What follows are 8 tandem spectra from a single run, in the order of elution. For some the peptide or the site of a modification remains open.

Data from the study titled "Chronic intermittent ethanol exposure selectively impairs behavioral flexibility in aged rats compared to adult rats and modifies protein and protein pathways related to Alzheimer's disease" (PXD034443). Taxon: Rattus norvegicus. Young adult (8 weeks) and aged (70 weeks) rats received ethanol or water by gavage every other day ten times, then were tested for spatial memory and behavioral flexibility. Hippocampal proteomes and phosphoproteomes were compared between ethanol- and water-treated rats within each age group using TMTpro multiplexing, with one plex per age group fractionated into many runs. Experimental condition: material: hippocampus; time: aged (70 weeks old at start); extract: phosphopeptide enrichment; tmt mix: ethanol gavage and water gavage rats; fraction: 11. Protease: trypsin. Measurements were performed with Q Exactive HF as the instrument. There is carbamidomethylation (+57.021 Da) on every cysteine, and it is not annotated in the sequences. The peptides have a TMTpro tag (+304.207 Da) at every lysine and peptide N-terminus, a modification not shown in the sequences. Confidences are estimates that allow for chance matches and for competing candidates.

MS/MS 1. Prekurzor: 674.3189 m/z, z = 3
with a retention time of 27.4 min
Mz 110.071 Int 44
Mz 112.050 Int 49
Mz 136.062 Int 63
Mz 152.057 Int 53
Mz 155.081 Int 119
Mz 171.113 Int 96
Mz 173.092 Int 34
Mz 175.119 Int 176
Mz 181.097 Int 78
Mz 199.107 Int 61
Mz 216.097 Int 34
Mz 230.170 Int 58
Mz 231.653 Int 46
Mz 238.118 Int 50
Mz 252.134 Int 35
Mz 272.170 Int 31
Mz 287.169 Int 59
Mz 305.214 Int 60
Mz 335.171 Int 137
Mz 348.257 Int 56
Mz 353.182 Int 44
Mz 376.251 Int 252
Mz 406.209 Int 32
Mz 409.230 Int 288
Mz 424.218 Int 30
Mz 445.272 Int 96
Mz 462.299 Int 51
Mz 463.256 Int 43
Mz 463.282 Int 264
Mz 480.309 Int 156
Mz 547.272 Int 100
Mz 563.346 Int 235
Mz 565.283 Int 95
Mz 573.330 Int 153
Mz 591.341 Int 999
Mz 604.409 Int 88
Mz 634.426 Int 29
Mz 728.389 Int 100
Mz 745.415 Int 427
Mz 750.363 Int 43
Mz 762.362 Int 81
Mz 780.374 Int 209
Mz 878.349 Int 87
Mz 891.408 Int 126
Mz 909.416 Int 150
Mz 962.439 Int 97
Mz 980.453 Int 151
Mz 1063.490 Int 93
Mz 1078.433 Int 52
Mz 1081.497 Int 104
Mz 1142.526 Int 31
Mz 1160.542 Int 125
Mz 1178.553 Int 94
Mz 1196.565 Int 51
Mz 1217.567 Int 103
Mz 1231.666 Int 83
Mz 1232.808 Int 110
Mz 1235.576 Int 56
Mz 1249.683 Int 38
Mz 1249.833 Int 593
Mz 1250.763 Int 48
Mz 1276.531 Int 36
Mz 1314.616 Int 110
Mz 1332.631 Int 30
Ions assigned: 175.119 = y1; 409.230 = y3; 878.349 = y7; 1078.433 = y9; 1276.531 = y11; 376.251 = b1; 463.282 = b2; 591.341 = b3; 745.415 = b5; 565.283 = y5-H3PO4; 780.374 = y7-H3PO4; 909.416 = y8-H3PO4; 980.453 = y9-H3PO4; 1081.497 = y10-H3PO4; 1178.553 = y11-H3PO4; 1235.576 = y12-H3PO4; 1332.631 = y13-H3PO4; 445.272 = b2-H2O; 573.330 = b3-H2O; 728.389 = b5-NH3; 348.257 = a1; 563.346 = a3; 155.081 = internal PG; 171.113 = internal PT-CO; 173.092 = internal TA; 181.097 = internal PT-H2O; 199.107 = internal PT; 216.097 = internal SQ; 252.134 = internal PGP; 353.182 = internal PGPT; 424.218 = internal PGPTA; 110.071 = imm(H); 305.214 = cleaved tag
Candidate: ASQPGPTAESQSS(ph)PHR
Match confidence: good, 85%
Alternatives: ASQPGPTAESQS(ph)SPHR - speculative, 10%
These differ only in where the modification sits.
Bonds covered: 8 of 15

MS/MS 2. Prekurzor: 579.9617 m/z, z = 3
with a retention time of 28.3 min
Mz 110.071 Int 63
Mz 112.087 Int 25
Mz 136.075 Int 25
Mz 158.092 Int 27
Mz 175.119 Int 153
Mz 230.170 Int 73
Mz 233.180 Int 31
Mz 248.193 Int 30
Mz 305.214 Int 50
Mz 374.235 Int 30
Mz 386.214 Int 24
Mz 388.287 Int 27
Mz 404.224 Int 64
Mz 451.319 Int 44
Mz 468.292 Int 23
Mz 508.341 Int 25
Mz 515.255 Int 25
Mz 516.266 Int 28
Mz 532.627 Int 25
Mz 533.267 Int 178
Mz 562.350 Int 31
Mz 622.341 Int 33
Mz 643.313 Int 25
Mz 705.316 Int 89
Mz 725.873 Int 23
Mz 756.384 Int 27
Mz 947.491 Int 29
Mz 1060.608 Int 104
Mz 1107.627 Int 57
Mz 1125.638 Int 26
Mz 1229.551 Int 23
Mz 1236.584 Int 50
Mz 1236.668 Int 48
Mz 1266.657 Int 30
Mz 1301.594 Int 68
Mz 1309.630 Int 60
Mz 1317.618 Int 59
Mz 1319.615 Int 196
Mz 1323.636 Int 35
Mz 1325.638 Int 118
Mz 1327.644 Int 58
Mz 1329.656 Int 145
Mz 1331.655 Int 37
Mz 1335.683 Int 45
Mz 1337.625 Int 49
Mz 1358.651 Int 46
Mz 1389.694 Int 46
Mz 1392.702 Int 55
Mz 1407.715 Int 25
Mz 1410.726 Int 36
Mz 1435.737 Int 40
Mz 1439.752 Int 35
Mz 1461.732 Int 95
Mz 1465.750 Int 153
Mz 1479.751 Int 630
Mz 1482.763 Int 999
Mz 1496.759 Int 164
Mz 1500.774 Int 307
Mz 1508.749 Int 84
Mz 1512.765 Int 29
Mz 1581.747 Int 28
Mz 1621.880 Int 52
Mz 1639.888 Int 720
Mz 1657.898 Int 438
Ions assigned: 175.119 = y1; 404.224 = y3; 533.267 = y4; 705.316 = y6; 1266.657 = y8; 158.092 = y1-NH3; 386.214 = y3-H2O; 515.255 = y4-H2O; 468.292 = b3-H3PO4 2+; 1107.627 = b5-H3PO4; 1236.668 = b6-H3PO4; 1317.618 = b6-NH3; 112.087 = imm(R-NH3); 305.214 = cleaved tag
Candidate: S(ph)KEGDETQR
Match confidence: good, 90%
Bonds covered: 5 of 8

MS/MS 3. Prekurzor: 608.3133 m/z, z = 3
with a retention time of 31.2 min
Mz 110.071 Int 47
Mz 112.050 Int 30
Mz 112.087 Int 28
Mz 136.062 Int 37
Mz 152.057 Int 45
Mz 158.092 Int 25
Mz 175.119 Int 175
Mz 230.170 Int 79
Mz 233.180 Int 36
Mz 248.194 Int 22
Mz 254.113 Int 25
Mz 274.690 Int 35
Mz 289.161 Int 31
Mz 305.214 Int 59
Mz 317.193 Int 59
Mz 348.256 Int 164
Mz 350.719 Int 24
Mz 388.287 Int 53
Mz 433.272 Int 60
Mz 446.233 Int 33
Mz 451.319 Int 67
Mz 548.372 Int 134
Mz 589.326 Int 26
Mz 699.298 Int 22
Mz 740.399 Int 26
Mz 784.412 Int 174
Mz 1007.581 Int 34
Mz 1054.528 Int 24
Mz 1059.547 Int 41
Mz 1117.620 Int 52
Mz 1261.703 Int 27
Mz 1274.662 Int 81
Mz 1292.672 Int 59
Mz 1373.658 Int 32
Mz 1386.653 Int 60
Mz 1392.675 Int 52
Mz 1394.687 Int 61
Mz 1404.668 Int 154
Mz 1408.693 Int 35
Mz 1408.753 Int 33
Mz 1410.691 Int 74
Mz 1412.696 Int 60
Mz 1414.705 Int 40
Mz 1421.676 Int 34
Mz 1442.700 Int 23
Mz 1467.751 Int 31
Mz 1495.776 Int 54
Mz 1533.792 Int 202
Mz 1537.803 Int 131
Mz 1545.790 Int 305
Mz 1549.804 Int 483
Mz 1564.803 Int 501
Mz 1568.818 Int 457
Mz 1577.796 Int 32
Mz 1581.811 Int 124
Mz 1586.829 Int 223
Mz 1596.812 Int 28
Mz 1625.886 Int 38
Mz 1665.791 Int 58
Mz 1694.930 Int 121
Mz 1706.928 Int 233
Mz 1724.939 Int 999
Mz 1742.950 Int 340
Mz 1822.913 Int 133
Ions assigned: 175.119 = y1; 317.193 = y3; 446.233 = y4; 1007.581 = y6; 433.272 = b1; 158.092 = y1-NH3; 1292.672 = y9-H3PO4; 589.326 = b3-H3PO4; 1408.753 = b7-H3PO4; 740.399 = b8-H3PO4 2+; 1822.913 = p; 112.087 = imm(R-NH3); 305.214 = cleaved tag
Candidate: QS(ph)SEEKEAAR
Match confidence: tentative, 50%
Alternatives: QSS(ph)EEKEAAR - speculative, 35%
These differ only in where the modification sits.

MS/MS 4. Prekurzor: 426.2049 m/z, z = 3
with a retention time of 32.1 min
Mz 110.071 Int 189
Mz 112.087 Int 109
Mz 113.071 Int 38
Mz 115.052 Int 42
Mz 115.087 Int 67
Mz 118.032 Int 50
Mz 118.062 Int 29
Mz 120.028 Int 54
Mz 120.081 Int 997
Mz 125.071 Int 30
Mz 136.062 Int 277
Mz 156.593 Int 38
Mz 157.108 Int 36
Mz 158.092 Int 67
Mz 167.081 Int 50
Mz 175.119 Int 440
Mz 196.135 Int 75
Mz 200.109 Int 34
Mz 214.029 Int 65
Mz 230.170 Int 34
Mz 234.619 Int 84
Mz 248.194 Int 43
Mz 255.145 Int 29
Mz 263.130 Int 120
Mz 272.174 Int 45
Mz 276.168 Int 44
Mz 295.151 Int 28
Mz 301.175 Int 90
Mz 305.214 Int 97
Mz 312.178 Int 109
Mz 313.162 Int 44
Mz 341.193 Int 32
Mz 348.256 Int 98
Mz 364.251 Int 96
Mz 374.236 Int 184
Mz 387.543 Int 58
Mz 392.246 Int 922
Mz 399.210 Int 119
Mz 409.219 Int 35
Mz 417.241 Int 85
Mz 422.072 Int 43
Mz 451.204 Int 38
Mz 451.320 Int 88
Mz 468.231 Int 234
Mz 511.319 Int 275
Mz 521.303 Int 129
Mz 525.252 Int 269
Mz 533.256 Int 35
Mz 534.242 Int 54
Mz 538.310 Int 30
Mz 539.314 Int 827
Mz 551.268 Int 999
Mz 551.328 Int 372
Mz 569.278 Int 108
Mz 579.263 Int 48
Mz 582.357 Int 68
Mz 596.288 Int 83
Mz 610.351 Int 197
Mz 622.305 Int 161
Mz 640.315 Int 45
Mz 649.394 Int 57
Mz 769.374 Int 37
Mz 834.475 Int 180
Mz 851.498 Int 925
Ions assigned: 175.119 = y1; 312.178 = y2; 156.593 = y2 2+; 399.210 = y3; 200.109 = y3 2+; 392.246 = b1; 539.314 = b2; 610.351 = b3; 157.108 = y1-H2O; 158.092 = y1-NH3; 295.151 = y2-NH3; 468.231 = y4-H3PO4; 234.619 = y4-H3PO4 2+; 569.278 = y5-H3PO4; 640.315 = y6-H3PO4; 521.303 = b2-H2O; 364.251 = a1; 511.319 = a2; 582.357 = a3; 110.071 = imm(H); 112.087 = imm(R-NH3); 120.081 = imm(F); 305.214 = cleaved tag
Candidate: SFATS(ph)SHR
Match confidence: firm, 98%
Bonds covered: 6 of 7

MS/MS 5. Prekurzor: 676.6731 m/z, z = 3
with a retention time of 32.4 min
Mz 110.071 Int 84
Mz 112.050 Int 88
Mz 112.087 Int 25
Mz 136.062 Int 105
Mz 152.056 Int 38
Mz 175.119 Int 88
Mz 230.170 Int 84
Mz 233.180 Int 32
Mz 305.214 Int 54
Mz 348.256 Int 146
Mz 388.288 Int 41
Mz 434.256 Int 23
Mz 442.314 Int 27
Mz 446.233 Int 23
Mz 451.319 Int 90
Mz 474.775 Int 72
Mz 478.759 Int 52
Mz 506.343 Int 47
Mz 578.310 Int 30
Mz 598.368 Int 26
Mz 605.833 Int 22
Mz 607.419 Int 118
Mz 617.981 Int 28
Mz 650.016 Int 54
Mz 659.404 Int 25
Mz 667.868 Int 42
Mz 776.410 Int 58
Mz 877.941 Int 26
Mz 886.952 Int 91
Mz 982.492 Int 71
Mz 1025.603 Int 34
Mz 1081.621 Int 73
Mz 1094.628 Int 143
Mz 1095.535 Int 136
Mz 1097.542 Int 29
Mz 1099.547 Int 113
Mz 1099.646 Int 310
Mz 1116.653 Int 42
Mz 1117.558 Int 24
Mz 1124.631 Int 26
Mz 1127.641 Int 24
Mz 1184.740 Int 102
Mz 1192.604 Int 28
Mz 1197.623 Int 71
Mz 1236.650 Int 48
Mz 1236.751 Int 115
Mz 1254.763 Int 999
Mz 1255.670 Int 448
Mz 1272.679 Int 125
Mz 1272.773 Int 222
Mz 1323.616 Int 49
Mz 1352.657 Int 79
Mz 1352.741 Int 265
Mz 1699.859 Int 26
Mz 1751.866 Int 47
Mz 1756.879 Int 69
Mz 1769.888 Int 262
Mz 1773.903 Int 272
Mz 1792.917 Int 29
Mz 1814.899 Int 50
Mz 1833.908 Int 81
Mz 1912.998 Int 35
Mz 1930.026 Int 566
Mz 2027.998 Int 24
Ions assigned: 175.119 = y1; 607.419 = y2; 474.775 = y5 2+; 434.256 = b1; 776.410 = b4; 982.492 = b6-H3PO4; 1323.616 = b9-H3PO4; 2027.998 = p; 110.071 = imm(H); 112.087 = imm(R-NH3); 305.214 = cleaved tag
Candidate: EENVHS(ph)PEDKR
Match confidence: good, 90%
Bonds covered: 5 of 10

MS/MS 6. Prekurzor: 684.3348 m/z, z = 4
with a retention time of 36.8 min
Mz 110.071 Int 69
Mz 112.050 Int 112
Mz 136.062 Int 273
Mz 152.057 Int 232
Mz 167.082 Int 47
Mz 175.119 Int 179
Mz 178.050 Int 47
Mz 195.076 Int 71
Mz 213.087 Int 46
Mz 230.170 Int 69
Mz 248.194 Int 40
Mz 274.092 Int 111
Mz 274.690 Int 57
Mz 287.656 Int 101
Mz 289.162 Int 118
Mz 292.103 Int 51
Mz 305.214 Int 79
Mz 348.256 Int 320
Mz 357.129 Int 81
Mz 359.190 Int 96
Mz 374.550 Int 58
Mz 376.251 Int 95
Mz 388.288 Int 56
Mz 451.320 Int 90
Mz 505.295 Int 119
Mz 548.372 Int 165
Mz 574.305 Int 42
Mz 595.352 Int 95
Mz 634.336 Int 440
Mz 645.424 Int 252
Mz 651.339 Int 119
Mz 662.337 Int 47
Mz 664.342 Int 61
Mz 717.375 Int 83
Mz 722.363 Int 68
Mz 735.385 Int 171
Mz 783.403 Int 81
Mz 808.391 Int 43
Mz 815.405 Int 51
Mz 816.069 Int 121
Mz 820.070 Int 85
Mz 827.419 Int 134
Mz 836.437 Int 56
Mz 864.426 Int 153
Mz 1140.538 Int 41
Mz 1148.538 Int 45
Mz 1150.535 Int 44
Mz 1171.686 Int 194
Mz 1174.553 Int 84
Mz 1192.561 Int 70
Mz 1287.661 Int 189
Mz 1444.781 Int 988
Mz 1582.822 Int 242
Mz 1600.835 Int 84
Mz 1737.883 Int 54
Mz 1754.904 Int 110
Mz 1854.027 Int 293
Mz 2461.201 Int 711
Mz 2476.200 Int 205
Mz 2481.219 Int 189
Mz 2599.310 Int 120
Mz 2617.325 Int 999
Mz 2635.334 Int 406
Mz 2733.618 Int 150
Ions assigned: 175.119 = y1; 289.162 = y2; 574.305 = y4; 287.656 = y4 2+; 374.550 = y6 3+; 1444.781 = y9; 376.251 = b1; 505.295 = b2; 634.336 = b3; 735.385 = b4; 864.426 = b5; 1600.835 = y11-H3PO4; 836.437 = y12-H3PO4 2+; 717.375 = b4-H2O; 1192.561 = b9-H3PO4; 348.256 = a1; 305.214 = cleaved tag
Candidate: AEETETASS(ph)PPEKDRENR
Match confidence: fair, 70%
Alternatives: AEETETAS(ph)SPPEKDRENR - speculative, 30%
These differ only in where the modification sits.

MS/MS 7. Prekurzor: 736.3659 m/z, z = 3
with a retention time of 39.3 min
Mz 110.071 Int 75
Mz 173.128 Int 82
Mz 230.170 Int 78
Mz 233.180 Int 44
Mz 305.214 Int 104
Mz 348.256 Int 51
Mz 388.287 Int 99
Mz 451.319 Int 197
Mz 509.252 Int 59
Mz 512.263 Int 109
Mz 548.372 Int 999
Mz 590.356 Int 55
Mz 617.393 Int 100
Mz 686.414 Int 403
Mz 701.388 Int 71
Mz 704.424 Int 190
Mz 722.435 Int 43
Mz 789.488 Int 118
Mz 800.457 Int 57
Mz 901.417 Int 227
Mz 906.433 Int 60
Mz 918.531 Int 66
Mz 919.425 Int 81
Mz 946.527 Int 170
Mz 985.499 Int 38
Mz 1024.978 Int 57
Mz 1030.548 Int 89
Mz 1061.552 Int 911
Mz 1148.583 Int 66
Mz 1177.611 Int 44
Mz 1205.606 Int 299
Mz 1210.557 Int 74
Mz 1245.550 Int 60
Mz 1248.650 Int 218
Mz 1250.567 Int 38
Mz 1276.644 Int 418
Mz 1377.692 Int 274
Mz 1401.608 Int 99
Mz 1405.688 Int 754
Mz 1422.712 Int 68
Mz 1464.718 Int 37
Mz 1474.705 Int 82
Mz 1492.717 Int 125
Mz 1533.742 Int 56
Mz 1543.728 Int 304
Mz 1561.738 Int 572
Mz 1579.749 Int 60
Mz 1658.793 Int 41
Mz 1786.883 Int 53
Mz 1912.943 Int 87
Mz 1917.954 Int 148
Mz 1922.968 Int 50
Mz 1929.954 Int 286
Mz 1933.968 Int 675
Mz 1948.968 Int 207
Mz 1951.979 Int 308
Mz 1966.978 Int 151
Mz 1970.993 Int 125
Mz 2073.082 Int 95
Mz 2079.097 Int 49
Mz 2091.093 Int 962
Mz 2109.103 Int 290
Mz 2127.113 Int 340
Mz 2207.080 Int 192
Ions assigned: 451.319 = y1; 548.372 = y2; 590.356 = b2; 946.527 = b5; 1061.552 = b6; 1148.583 = b7; 1205.606 = b8; 1276.644 = b9; 1405.688 = b10; 1492.717 = b11; 617.393 = y3-H3PO4; 704.424 = y4-H3PO4; 701.388 = b3-NH3; 800.457 = b4-NH3; 1474.705 = b11-H2O; 1561.738 = b12-H3PO4; 1658.793 = b13-H3PO4; 918.531 = a5; 1177.611 = a8; 1248.650 = a9; 1377.692 = a10; 1464.718 = a11; 2207.080 = p; 305.214 = cleaved tag
Candidate: REQVEDSGAESS(ph)PK
Match confidence: firm, 98%
Bonds covered: 10 of 13

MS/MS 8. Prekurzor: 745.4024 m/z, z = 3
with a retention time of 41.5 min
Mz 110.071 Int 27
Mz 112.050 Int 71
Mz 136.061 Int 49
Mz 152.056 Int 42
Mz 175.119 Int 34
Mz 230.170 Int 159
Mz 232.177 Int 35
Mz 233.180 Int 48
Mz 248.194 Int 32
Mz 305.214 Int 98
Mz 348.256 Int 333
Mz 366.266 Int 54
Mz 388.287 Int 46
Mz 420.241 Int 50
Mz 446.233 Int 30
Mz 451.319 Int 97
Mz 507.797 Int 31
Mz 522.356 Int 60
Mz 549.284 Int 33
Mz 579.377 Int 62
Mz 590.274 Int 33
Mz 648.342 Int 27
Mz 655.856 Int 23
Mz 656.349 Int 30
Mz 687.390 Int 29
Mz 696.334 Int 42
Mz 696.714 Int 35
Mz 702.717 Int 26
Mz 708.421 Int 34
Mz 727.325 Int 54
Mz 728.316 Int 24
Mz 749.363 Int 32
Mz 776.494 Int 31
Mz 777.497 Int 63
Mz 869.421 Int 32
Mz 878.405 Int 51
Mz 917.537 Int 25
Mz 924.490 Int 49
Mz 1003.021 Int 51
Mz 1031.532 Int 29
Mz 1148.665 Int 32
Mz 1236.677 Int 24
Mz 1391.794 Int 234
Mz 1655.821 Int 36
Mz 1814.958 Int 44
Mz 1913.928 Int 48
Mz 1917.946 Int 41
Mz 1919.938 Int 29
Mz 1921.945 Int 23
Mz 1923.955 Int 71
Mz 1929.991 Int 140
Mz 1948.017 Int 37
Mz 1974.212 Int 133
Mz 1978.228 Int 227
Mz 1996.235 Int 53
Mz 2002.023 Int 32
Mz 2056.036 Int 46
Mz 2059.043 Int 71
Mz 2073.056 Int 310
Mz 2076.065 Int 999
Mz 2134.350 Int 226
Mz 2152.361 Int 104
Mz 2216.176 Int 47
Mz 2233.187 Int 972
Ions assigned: 579.377 = y2; 708.421 = y3; 924.490 = y5; 1814.958 = y10; 420.241 = b1; 549.284 = b2; 749.363 = b4; 878.405 = b5; 655.856 = b6 2+; 1655.821 = b9; 305.214 = cleaved tag
Candidate: DEAEEKSEEKQ
Match confidence: good, 90%
Bonds covered: 7 of 10